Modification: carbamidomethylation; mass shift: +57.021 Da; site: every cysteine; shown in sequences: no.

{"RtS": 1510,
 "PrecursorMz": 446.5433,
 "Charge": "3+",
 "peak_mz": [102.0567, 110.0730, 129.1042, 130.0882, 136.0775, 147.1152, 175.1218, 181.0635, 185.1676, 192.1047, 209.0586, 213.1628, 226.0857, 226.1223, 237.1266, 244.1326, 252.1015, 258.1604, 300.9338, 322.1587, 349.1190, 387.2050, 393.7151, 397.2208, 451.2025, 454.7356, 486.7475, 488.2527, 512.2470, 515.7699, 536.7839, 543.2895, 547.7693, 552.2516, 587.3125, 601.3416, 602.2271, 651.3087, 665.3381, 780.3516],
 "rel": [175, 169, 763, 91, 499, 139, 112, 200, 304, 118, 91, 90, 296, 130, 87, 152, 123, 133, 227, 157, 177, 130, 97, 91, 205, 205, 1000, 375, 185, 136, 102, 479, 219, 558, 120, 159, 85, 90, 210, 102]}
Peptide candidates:
1. ENADDKITEM[Oxidation]R (confidence 0.99)
Formula: C52H88N16O23S
Calculated mass: 1336.5929 Da
Share of listed intensity explained: 38%
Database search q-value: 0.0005
Species: Carnobacterium divergens
Order taken from the database: E1-N2
Annotated peaks:
m/z 102.0567: a1
m/z 175.1218: y1
m/z 226.0857: b2-H2O
m/z 258.1604: y2-CH4SO
m/z 322.1587: y2
m/z 387.2050: y3-CH4SO
m/z 397.2208: y6^2
m/z 451.2025: y3
m/z 454.7356: y7^2
m/z 488.2527: y4-CH4SO
m/z 512.2470: y8^2
m/z 515.7699: y9-CH4SO^2
m/z 547.7693: y9^2
m/z 552.2516: y4
m/z 601.3416: y5-CH4SO
m/z 665.3381: y5

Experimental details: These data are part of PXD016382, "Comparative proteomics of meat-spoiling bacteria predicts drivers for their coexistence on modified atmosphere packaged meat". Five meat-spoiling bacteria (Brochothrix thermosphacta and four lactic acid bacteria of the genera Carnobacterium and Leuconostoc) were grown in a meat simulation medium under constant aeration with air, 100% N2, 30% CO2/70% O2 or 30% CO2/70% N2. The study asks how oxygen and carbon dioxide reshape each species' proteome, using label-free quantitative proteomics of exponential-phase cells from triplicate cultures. Conditions of this sample: material: bacterial cells; medium: meat simulation medium; time: exponential growth phase. The protein sample was treated with trypsin for digestion. Fragmentation was carried out by HCD, with Q Exactive HF-X as the instrument.